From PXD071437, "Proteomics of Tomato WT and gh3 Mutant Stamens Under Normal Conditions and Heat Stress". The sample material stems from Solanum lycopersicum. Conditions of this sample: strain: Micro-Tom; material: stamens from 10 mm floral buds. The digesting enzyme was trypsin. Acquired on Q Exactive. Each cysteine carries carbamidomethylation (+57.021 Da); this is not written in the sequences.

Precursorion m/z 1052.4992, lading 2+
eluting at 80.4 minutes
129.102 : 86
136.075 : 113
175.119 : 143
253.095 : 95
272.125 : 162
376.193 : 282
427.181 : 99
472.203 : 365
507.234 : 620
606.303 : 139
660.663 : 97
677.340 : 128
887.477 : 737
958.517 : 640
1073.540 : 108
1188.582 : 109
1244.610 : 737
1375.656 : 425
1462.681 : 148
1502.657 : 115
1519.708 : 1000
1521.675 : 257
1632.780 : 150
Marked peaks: y1+ +R (175.12) | y3+ +SN (376.19) | y4+ +M (507.23) | y5+ +V (606.30) | y6+ +A (677.34) | y8+ +PL (887.48) | y9+ +A (958.52) | y10+ +D (1073.54) | y12+ +GN (1244.61) | y13+ +M (1375.66) | y14+ +S (1462.68) | y15+ +G (1519.71) | y16+ +L (1632.78) | b3+ +DGV (272.13) | b5+ +EA (472.20) | y15-NH3+ (1502.66)
Call: DGVEALGSMGNDAPLAVMSNR
Match probability: 90%
Modifications: none; Elemental formula: C85H142N26O32S2; Calculated mass: 2102.9725 Da; Matched intensity: 87%; Bond coverage: 14 of 20; From protein: glutamate synthase (NADH) (LOC101254281, A0A3Q7FKX4); Residues: 615-635